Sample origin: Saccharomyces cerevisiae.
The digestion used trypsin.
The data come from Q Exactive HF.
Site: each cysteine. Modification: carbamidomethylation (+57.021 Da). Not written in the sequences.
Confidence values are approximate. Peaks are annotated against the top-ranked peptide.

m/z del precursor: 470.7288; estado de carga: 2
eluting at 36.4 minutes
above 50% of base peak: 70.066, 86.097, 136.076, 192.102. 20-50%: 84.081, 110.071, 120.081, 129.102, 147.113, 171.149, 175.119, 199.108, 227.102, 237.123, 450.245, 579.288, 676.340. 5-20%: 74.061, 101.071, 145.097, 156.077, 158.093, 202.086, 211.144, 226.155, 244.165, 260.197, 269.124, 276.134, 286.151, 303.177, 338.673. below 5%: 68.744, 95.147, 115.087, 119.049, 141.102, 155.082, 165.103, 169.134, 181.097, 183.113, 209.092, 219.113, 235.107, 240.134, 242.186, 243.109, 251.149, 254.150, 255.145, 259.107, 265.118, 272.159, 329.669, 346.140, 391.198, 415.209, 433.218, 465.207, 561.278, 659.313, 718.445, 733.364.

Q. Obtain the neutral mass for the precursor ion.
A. The m/z less the proton mass (1.00728), all multiplied by 2, is 939.443 Da.

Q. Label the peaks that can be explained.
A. y1 +R = 175.119; y2 +Q = 303.177; y3 +F = 450.245; y4 +E = 579.288; y5 +P = 676.340; y5 2+ = 338.673; b2 +YT = 265.118; y1-NH3 = 158.093; y2-NH3 = 286.151; y3-NH3 = 433.218; y4-H2O = 561.278; y5-NH3 = 659.313; y5-H2O 2+ = 329.669; a2 = 237.123; internal-TP-H2O = 181.097; internal-TP = 199.108; internal-PE-H2O = 209.092; internal-PE = 227.102; internal-FQ = 276.134; immonium P = 70.066; immonium T = 74.061; immonium Q = 101.071; immonium F = 120.081; immonium Y = 136.076

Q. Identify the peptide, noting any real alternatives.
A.
  YTPEFQR | very high, 99%